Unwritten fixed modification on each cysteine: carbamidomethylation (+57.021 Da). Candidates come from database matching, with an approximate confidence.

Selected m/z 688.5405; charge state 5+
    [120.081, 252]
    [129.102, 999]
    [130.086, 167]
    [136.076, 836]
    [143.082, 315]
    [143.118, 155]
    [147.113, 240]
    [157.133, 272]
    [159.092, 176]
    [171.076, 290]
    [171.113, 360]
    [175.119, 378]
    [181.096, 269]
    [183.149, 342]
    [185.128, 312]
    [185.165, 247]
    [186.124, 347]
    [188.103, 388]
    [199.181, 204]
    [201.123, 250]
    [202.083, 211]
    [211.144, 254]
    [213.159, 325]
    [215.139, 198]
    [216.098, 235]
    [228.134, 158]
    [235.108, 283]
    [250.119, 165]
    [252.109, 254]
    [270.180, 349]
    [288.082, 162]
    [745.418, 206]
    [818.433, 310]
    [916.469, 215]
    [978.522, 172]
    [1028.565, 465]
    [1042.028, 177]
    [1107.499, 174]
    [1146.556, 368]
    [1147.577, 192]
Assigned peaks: 175.119 = y1; 745.418 = y6; 1042.028 = y18 2+; 216.098 = b2; 188.103 = a2
Rank 1: NTGDDLDEGKPTLPLLHAMHHGNETESQLIR
Confidence in the match: 60%
Neutral mass: 3437.666 Da

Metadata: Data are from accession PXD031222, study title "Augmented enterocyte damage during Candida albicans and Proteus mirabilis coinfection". Species in the dataset: Candida albicans and Proteus mirabilis HI4320. The study asks why coinfection of enterocytes with Candida albicans and Proteus mirabilis causes more host cell damage than either microbe alone. For proteomics, P. mirabilis was grown in plain cell culture medium (KBM) or in Candida-conditioned KBM (CCM) for 5 h. Bacterial pellets (proteome) and supernatants (secretome) were analysed to compare hemolysin HpmA abundance. Proteins were cut into peptides with trypsin. The mass spectrometer used for acquisition was Q Exactive HF.